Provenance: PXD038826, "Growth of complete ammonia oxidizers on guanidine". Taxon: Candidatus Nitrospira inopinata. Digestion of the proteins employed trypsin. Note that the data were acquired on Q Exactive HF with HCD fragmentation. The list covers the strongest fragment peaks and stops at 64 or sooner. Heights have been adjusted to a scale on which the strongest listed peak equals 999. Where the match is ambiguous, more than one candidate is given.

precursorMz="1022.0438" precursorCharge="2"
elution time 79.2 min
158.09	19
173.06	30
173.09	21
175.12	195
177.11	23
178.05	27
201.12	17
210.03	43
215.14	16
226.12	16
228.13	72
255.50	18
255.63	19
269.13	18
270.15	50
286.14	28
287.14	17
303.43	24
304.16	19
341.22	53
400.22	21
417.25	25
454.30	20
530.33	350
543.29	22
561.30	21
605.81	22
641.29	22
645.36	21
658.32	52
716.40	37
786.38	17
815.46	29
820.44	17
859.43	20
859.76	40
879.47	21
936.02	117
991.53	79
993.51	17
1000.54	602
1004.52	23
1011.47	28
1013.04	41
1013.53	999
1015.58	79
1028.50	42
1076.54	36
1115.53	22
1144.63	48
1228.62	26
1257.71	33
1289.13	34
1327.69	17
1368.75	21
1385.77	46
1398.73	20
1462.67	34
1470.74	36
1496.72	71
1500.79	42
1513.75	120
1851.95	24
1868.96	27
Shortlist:
* (carb)-ELTRDQLESLVADIIER | 90%
Modified residues: carbamylation on the N-terminus; Formula: C86H147N25O32; Theoretical neutral mass: 2042.0644 Da; Precursor error: +4.2 ppm; Explained intensity: 68%; Backbone bonds with an ion: 15 of 16; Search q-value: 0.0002; Observed mass: 2042.073 Da
Identified fragments:
158.09 y1-17
173.06 b1
175.12 y1
201.12 internal SL
215.14 internal LT
286.14 b2
287.14 y2-17
304.16 y2
400.22 y3-17
417.25 y3
530.33 y4
543.29 b4
605.81 b10-18^2+
641.29 b5-17
645.36 y5
658.32 b5
716.40 y6
786.38 b6
815.46 y7
820.44 y14-17^2+
879.47 y15^2+
936.02 y16^2+
1011.47 b8-17
1013.04 precursor-18^2+
1013.53 precursor-17^2+
1015.58 y9
1028.50 b8
1115.53 b9
1144.63 y10
1228.62 b10
1257.71 y11
1327.69 b11
1368.75 y12-17
1385.77 y12
1398.73 b12
1496.72 b13-17
1500.79 y13
1513.75 b13
1851.95 b16-17
1868.96 b16